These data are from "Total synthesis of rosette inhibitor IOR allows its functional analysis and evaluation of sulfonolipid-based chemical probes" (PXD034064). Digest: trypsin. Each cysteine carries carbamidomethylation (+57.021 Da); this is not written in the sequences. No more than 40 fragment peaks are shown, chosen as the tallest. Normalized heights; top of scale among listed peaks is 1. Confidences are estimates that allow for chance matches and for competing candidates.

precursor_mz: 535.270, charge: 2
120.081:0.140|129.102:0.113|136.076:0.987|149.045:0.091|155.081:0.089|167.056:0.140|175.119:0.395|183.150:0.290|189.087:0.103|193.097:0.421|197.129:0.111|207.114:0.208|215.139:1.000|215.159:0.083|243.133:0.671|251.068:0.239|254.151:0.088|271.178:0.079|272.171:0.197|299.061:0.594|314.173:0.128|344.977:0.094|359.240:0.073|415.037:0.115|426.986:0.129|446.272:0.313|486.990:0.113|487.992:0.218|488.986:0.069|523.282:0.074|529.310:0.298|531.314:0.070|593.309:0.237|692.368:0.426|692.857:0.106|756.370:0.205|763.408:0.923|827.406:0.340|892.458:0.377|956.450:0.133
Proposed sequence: LEAYM[Oxidation]SAIR 0.99
Calculated monoisotopic mass: 1068.5274 Da
Explained intensity: 59%
Backbone bonds with an ion: 7 of 8
Protein match: Sensory/regulatory protein RpfC (GCM10007049_05780, A0A918UKG0)
Protein's organism: Echinicola pacifica
Residues the ladder does not order: A7-I8
Matched peaks: imm(Y) = 136.076, y1 = 175.119, a2 = 215.139, b2 = 243.133, y2-NH3 = 271.178, b3 = 314.173, y3 = 359.240, y4 = 446.272, y5-CH4SO = 529.310, y5 = 593.309, y6-CH4SO = 692.368, y6 = 756.370, y7-CH4SO = 763.408, y7 = 827.406, y8 = 956.450